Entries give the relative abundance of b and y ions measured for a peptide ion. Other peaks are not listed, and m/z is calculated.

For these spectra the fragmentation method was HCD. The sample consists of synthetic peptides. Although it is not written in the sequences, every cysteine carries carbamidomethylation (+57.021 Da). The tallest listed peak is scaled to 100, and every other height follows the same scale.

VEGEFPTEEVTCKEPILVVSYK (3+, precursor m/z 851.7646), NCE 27
Peak: 147.113 / 3.0 <y1>
Peak: 229.118 / 52.0 <b2>
Peak: 286.140 / 13.0 <b3>
Peak: 310.176 / 2.0 <y2>
Peak: 397.208 / 7.0 <y3>
Peak: 415.182 / 16.0 <b4>
Peak: 496.277 / 8.0 <y4>
Peak: 562.251 / 6.0 <b5>
Peak: 595.345 / 4.0 <y5>
Peak: 708.429 / 3.0 <y6>
Peak: 718.895 / 3.0 <y12++>
Peak: 768.429 / 3.0 <y13++>
Peak: 832.950 / 5.0 <y14++>
Peak: 889.394 / 3.0 <b8>
Peak: 897.471 / 3.0 <y15++>
Peak: 918.566 / 9.0 <y8>
Peak: 947.995 / 6.0 <y16++>
Peak: 996.522 / 100.0 <y17++>
Peak: 1047.609 / 3.0 <y9>
Peak: 1070.056 / 40.0 <y18++>
Peak: 1134.577 / 8.0 <y19++>
Peak: 1163.088 / 75.0 <y20++>
Peak: 1175.703 / 3.0 <y10>
Peak: 1227.609 / 13.0 <y21++>
Peak: 1335.734 / 3.0 <y11>
Peak: 1436.782 / 5.0 <y12>
Peak: 1535.850 / 1.0 <y13>

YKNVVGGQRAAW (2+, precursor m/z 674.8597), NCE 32
Peak: 205.097 / 4.0 <y1>
Peak: 276.134 / 2.0 <y2>
Peak: 292.166 / 34.0 <b2>
Peak: 406.208 / 25.0 <b3>
Peak: 503.272 / 3.0 <y4>
Peak: 505.277 / 15.0 <b4>
Peak: 537.296 / 1.0 <b10++>
Peak: 572.815 / 7.0 <b11++>
Peak: 593.328 / 18.0 <y11++>
Peak: 604.345 / 8.0 <b5>
Peak: 631.331 / 3.0 <y5>
Peak: 661.367 / 1.0 <b6>
Peak: 688.353 / 12.0 <y6>
Peak: 745.374 / 99.0 <y7>
Peak: 844.442 / 100.0 <y8>
Peak: 943.511 / 38.0 <y9>
Peak: 1057.554 / 92.0 <y10>
Peak: 1144.622 / 2.0 <b11>

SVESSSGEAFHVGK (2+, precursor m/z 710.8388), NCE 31
Peak: 147.113 / 19.0 <y1>
Peak: 187.108 / 100.0 <b2>
Peak: 204.134 / 37.0 <y2>
Peak: 303.203 / 27.0 <y3>
Peak: 316.150 / 30.0 <b3>
Peak: 403.182 / 7.0 <b4>
Peak: 440.262 / 36.0 <y4>
Peak: 466.235 / 7.0 <y9++>
Peak: 509.751 / 7.0 <y10++>
Peak: 553.267 / 12.0 <y11++>
Peak: 587.330 / 20.0 <y5>
Peak: 609.275 / 10.0 <b12++>
Peak: 617.789 / 20.0 <y12++>
Peak: 658.367 / 27.0 <y6>
Peak: 667.323 / 4.0 <y13++>
Peak: 787.410 / 10.0 <y7>
Peak: 844.431 / 37.0 <y8>
Peak: 931.463 / 49.0 <y9>
Peak: 1018.495 / 46.0 <y10>
Peak: 1105.527 / 62.0 <y11>
Peak: 1118.475 / 10.0 <b11>
Peak: 1217.543 / 13.0 <b12>
Peak: 1234.570 / 51.0 <y12>

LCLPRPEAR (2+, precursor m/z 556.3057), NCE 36
Peak: 175.119 / 49.0 <y1>
Peak: 246.156 / 100.0 <y2>
Peak: 274.122 / 70.0 <b2>
Peak: 363.206 / 18.0 <y6++>
Peak: 375.199 / 2.0 <y3>
Peak: 387.206 / 5.0 <b3>
Peak: 419.748 / 12.0 <y7++>
Peak: 472.251 / 24.0 <y4>
Peak: 499.764 / 7.0 <y8++>
Peak: 640.360 / 7.0 <b5>
Peak: 725.405 / 8.0 <y6>
Peak: 737.413 / 4.0 <b6>
Peak: 866.455 / 63.0 <b7>
Peak: 937.492 / 10.0 <b8>

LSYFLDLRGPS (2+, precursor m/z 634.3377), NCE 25
Peak: 201.123 / 29.0 <b2>
Peak: 203.103 / 7.0 <y2>
Peak: 260.124 / 18.0 <y3>
Peak: 364.187 / 25.0 <b3>
Peak: 379.214 / 2.0 <y7++>
Peak: 416.225 / 19.0 <y4>
Peak: 452.748 / 8.0 <y8++>
Peak: 511.255 / 21.0 <b4>
Peak: 529.309 / 34.0 <y5>
Peak: 533.290 / 2.0 <b9++>
Peak: 534.280 / 58.0 <y9++>
Peak: 577.796 / 5.0 <y10++>
Peak: 581.816 / 1.0 <b10++>
Peak: 624.339 / 7.0 <b5>
Peak: 644.336 / 83.0 <y6>
Peak: 739.366 / 6.0 <b6>
Peak: 757.420 / 100.0 <y7>
Peak: 852.450 / 1.0 <b7>
Peak: 904.489 / 74.0 <y8>
Peak: 1008.551 / 14.0 <b8>
Peak: 1065.573 / 5.0 <b9>
Peak: 1067.552 / 33.0 <y9>
Peak: 1154.584 / 19.0 <y10>

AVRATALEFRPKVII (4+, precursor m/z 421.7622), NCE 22
Peak: 132.102 / 12.0 <y1>
Peak: 164.111 / 4.0 <b3++>
Peak: 171.113 / 6.0 <b2>
Peak: 199.629 / 3.0 <b4++>
Peak: 245.186 / 12.0 <y2>
Peak: 250.153 / 18.0 <b5++>
Peak: 285.672 / 8.0 <b6++>
Peak: 327.214 / 9.0 <b3>
Peak: 342.214 / 3.0 <b7++>
Peak: 372.238 / 21.0 <y9+++>
Peak: 395.917 / 3.0 <y10+++>
Peak: 398.251 / 10.0 <b4>
Peak: 406.735 / 3.0 <b8++>
Peak: 429.599 / 1.0 <y11+++>
Peak: 436.789 / 35.0 <y7++>
Peak: 447.598 / 1.0 <b12+++>
Peak: 480.621 / 3.0 <b13+++>
Peak: 499.299 / 32.0 <b5>
Peak: 501.311 / 93.0 <y8++>
Peak: 505.312 / 100.0 <y13+++>
Peak: 518.316 / 7.0 <b14+++>
Peak: 538.335 / 100.0 <y14+++>
Peak: 557.853 / 94.0 <y9++>
Peak: 569.402 / 2.0 <y5>
Peak: 570.336 / 52.0 <b6>
Peak: 593.371 / 63.0 <y10++>
Peak: 643.895 / 6.0 <y11++>
Peak: 670.893 / 6.0 <b12++>
Peak: 679.414 / 2.0 <y12++>
Peak: 683.420 / 5.0 <b7>
Peak: 720.428 / 6.0 <b13++>
Peak: 872.572 / 3.0 <y7>

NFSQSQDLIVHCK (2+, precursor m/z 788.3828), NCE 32
Peak: 147.113 / 5.0 <y1>
Peak: 262.119 / 76.0 <b2>
Peak: 307.143 / 56.0 <y2>
Peak: 349.151 / 17.0 <b3>
Peak: 444.202 / 100.0 <y3>
Peak: 477.209 / 2.0 <b4>
Peak: 543.271 / 69.0 <y4>
Peak: 550.282 / 6.0 <y9++>
Peak: 564.241 / 6.0 <b5>
Peak: 614.311 / 5.0 <y10++>
Peak: 656.355 / 36.0 <y5>
Peak: 657.827 / 27.0 <y11++>
Peak: 731.361 / 11.0 <y12++>
Peak: 769.439 / 24.0 <y6>
Peak: 807.327 / 2.0 <b7>
Peak: 884.466 / 31.0 <y7>
Peak: 920.411 / 5.0 <b8>
Peak: 1012.524 / 20.0 <y8>
Peak: 1033.495 / 3.0 <b9>
Peak: 1099.556 / 88.0 <y9>
Peak: 1227.615 / 20.0 <y10>
Peak: 1269.622 / 5.0 <b11>
Peak: 1314.647 / 68.0 <y11>

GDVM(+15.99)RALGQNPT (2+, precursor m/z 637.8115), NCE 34
Peak: 217.118 / 100.0 <y2>
Peak: 272.124 / 2.0 <b3>
Peak: 331.161 / 7.0 <y3>
Peak: 380.195 / 1.0 <b7++>
Peak: 472.735 / 1.0 <b9++>
Peak: 575.261 / 3.0 <b5>
Peak: 646.298 / 4.0 <b6>
Peak: 759.382 / 9.0 <b7>
Peak: 816.403 / 4.0 <b8>
Peak: 856.464 / 1.0 <y8>
Peak: 944.462 / 8.0 <b9>
Peak: 1058.505 / 13.0 <b10>

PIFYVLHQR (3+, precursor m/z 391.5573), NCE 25
Peak: 175.119 / 9.0 <y1>
Peak: 211.144 / 22.0 <b2>
Peak: 220.622 / 22.0 <y3++>
Peak: 277.164 / 14.0 <y4++>
Peak: 303.178 / 21.0 <y2>
Peak: 326.698 / 21.0 <y5++>
Peak: 358.213 / 11.0 <b3>
Peak: 408.230 / 35.0 <y6++>
Peak: 440.236 / 79.0 <y3>
Peak: 481.764 / 100.0 <y7++>
Peak: 521.276 / 18.0 <b4>
Peak: 538.306 / 33.0 <y8++>
Peak: 553.320 / 72.0 <y4>
Peak: 620.344 / 9.0 <b5>
Peak: 652.389 / 61.0 <y5>
Peak: 815.452 / 34.0 <y6>
Peak: 962.521 / 5.0 <y7>

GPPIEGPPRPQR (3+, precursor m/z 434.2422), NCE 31
Peak: 155.081 / 10.0 <b2>
Peak: 175.119 / 5.0 <y1>
Peak: 252.134 / 1.0 <b3>
Peak: 375.722 / 2.0 <y6++>
Peak: 400.230 / 3.0 <y3>
Peak: 404.233 / 19.0 <y7++>
Peak: 468.754 / 7.0 <y8++>
Peak: 525.296 / 11.0 <y9++>
Peak: 573.823 / 100.0 <y10++>
Peak: 807.458 / 1.0 <y7>
Peak: 936.501 / 1.0 <y8>

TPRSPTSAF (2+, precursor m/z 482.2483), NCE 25
Peak: 166.086 / 80.0 <y1>
Peak: 237.123 / 26.0 <y2>
Peak: 270.150 / 2.0 <b5++>
Peak: 320.674 / 3.0 <b6++>
Peak: 324.155 / 4.0 <y3>
Peak: 364.190 / 9.0 <b7++>
Peak: 399.709 / 27.0 <b8++>
Peak: 431.725 / 5.0 <y8++>
Peak: 442.241 / 4.0 <b4>
Peak: 522.256 / 2.0 <y5>
Peak: 539.294 / 7.0 <b5>
Peak: 609.288 / 2.0 <y6>
Peak: 640.341 / 21.0 <b6>
Peak: 727.373 / 51.0 <b7>
Peak: 765.389 / 3.0 <y7>
Peak: 798.410 / 100.0 <b8>
Peak: 862.442 / 2.0 <y8>